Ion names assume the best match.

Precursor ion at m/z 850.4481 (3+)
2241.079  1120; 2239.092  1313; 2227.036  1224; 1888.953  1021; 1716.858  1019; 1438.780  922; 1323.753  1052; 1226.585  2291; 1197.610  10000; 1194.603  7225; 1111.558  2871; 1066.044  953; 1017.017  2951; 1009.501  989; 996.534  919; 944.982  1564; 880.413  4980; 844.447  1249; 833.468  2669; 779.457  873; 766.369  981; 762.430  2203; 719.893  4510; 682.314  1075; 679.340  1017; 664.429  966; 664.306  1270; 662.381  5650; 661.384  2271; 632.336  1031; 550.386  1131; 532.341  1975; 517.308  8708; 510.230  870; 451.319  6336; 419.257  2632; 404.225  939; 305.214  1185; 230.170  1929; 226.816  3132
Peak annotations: 305.214 [tag ion], 404.225 [y3], 419.257 [b1], 517.308 [y4], 532.341 [b2], 632.336 [y5], 661.384 [b3], 662.381 [y9^2], 719.893 [y10^2], 762.430 [b4], 833.468 [b5], 844.447 [p-18^3], 944.982 [y14^2], 996.534 [b6], 1009.501 [y15^2], 1017.017 [b13^2], 1066.044 [y16^2], 1111.558 [b7], 1226.585 [b8], 1323.753 [y9], 1438.780 [y10], 1716.858 [y12], 1888.953 [y14]
Peptide candidates:
#1 [+304.2071]-NIETAYDDTTGK[+304.2071]DIQTR	firm, 99%
Formula: C96[13C]14H179N25[15N]4O39 | Monoisotopic mass: 2548.3266 Da | Precursor error: -1.6 ppm | Share of listed intensity explained: 53% | Cleavages seen: 11 of 16 | Protein match: HD-GYP domain-containing protein (Bd1817, Q6MM30) | Protein positions: 72-88 | Observed mass: 2548.322 Da | Order taken from the database: T9-K12, Q15-R17

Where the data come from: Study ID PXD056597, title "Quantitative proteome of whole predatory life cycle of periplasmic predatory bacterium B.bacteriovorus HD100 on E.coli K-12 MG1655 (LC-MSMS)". Species: Bdellovibrio bacteriovorus HD100. Sample conditions: strain: HD100 and K-12 MG1655; material: cell pellet; genotype: wild type; medium: Ca/HEPES buffer. Peptides were produced with trypsin as the protease. Acquisition instrument: Orbitrap Fusion Lumos.